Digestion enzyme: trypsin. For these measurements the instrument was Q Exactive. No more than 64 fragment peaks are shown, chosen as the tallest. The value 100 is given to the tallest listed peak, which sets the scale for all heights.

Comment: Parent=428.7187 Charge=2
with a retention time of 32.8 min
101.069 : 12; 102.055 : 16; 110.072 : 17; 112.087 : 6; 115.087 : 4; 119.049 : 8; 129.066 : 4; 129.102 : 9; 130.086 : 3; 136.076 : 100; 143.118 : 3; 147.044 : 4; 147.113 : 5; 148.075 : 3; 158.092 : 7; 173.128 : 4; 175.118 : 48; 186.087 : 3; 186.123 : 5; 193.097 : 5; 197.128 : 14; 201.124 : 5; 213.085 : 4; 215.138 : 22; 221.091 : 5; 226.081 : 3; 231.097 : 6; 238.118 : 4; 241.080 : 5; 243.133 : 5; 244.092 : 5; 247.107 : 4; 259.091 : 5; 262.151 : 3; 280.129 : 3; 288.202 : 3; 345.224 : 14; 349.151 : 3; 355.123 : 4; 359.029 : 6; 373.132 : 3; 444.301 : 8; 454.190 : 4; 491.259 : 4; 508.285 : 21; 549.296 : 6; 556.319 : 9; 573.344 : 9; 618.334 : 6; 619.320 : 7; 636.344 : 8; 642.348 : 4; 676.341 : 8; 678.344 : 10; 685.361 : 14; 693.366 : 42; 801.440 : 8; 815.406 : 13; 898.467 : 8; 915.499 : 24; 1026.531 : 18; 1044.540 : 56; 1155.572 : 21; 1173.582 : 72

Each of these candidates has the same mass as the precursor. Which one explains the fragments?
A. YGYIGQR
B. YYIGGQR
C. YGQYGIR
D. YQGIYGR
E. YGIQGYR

It is C, YGQYGIR. Matched b and y ions by option: 4 for A, 2 for B, 8 for C, 4 for D and 4 for E.

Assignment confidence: very strong
Peak annotations: 101.069 [immonium Q], 112.087 [immonium R-NH3], 136.076 [immonium Y], 158.092 [y1-NH3+], 175.118 [y1+], 193.097 [a2+], 221.091 [b2+], 288.202 [y2+], 345.224 [y3+], 349.151 [b3+], 491.259 [y4-NH3+], 508.285 [y4+], 619.320 [y5-NH3+], 636.344 [y5+], 676.341 [y6-NH3+], 693.366 [y6+]